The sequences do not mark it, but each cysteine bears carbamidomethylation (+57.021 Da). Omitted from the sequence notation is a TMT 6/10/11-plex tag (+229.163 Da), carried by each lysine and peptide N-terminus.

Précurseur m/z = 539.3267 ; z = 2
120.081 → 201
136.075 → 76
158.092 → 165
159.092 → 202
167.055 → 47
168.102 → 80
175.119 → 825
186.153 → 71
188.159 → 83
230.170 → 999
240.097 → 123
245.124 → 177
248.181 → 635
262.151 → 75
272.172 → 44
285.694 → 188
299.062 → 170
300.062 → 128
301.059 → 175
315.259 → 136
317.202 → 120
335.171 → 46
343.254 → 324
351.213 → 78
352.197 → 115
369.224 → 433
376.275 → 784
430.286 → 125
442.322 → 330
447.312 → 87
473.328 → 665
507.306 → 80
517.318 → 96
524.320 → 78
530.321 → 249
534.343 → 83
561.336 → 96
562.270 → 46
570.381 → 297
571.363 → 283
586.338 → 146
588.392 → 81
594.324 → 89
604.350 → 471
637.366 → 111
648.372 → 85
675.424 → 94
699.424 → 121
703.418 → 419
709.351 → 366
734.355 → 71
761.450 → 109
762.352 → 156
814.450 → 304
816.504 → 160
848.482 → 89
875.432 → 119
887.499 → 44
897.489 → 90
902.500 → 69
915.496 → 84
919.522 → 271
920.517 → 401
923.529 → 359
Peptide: SLSSVLSR
Estimated confidence: high
Modified residues: only the fixed ones; Formula: C43[13C]4H85N12[15N]O15; Theoretical neutral mass: 1076.6393 Da; Share of listed intensity explained: 33%; Bonds covered: 7 of 7; From protein: Mitochondrial ribosome-associated GTPase 2 (MTG2, Q9H4K7); Protein positions: 124-131; Organism: Homo sapiens; Residues whose order the peaks leave open: none
Identified fragments:
120.081 → 201 none
136.075 → 76 none
158.092 → 165 y1-NH3
159.092 → 202 none
167.055 → 47 none
168.102 → 80 none
175.119 → 825 y1
186.153 → 71 none
188.159 → 83 none
230.170 → 999 cleaved tag
240.097 → 123 none
245.124 → 177 y2-NH3
248.181 → 635 none
262.151 → 75 y2
272.172 → 44 none
285.694 → 188 none
299.062 → 170 none
300.062 → 128 none
301.059 → 175 none
315.259 → 136 none
317.202 → 120 b1
335.171 → 46 none
343.254 → 324 none
351.213 → 78 none
352.197 → 115 none
369.224 → 433 none
376.275 → 784 none
430.286 → 125 b2
442.322 → 330 none
447.312 → 87 none
473.328 → 665 none
507.306 → 80 none
517.318 → 96 b3
524.320 → 78 none
530.321 → 249 precursor-H2O++
534.343 → 83 none
561.336 → 96 y5
562.270 → 46 none
570.381 → 297 none
571.363 → 283 none
586.338 → 146 b4-H2O
588.392 → 81 none
594.324 → 89 none
604.350 → 471 b4
637.366 → 111 none
648.372 → 85 y6
675.424 → 94 a5
699.424 → 121 none
703.418 → 419 b5
709.351 → 366 none
734.355 → 71 none
761.450 → 109 y7
762.352 → 156 none
814.450 → 304 none
816.504 → 160 b6
848.482 → 89 none
875.432 → 119 none
887.499 → 44 none
897.489 → 90 none
902.500 → 69 none
915.496 → 84 none
919.522 → 271 none
920.517 → 401 none
923.529 → 359 none

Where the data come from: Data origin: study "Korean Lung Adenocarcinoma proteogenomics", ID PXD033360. Sample source (organism): Homo sapiens. Experimental condition: material: lung tissue; clinical group: never-smoker lung adenocarcinoma without EGFR or ALK alteration; extract: tryptic peptides, high-pH reversed-phase fraction, global proteome; fraction: 13. Enzyme used for proteolysis: trypsin. Spectra were recorded on Q Exactive using HCD fragmentation.